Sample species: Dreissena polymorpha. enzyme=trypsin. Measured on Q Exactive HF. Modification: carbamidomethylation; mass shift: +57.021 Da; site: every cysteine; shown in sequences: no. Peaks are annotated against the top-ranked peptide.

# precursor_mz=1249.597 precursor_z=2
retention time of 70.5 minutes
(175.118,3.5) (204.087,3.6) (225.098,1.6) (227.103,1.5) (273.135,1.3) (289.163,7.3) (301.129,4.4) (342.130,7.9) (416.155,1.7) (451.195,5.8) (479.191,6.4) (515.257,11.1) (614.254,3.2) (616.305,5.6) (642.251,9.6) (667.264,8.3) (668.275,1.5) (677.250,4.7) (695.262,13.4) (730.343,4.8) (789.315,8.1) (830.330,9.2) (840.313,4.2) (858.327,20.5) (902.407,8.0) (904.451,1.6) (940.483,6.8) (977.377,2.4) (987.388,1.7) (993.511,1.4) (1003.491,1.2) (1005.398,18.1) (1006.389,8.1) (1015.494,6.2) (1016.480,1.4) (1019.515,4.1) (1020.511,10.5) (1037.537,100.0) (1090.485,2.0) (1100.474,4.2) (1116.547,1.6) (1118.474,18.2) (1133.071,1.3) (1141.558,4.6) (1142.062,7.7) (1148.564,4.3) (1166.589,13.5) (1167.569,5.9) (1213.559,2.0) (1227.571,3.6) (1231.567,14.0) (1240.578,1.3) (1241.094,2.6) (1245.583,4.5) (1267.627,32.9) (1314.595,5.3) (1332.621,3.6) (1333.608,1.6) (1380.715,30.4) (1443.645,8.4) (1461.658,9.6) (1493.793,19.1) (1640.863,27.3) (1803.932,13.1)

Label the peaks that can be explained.
* 175.118 = y1
* 289.163 = y2
* 515.257 = y4
* 616.305 = y5
* 730.343 = y6
* 940.483 = y8
* 1037.537 = y9
* 1166.589 = y10
* 1267.627 = y11
* 1380.715 = y12
* 1493.793 = y13
* 1640.863 = y14
* 1803.932 = y15
* 1141.558 = y19++
* 695.262 = b6
* 858.327 = b7
* 1005.398 = b8
* 1118.474 = b9
* 1231.567 = b10
* 1332.621 = b11
* 1461.658 = b12
* 1019.515 = y9-H2O
* 1020.511 = y9-NH3
* 1148.564 = y10-H2O
* 677.250 = b6-H2O
* 840.313 = b7-H2O
* 987.388 = b8-H2O
* 1100.474 = b9-H2O
* 1213.559 = b10-H2O
* 1314.595 = b11-H2O
* 1443.645 = b12-H2O
* 667.264 = a6
* 830.330 = a7
* 1090.485 = a9
* 1240.578 = prec-H2O++
* 1241.094 = prec-NH3++
* 227.103 = int(EP)
* 273.135 = int(HY-CO)
* 301.129 = int(HY)
* 342.130 = int(PED)
* 416.155 = int(DHY)
* 479.191 = int(PEDH)
* 642.251 = int(PEDHY)
* 789.315 = int(PEDHYF)
* 1142.062 = y19++ iso1

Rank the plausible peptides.
* SEPEDHYFLLTEPPLNTPENR (high)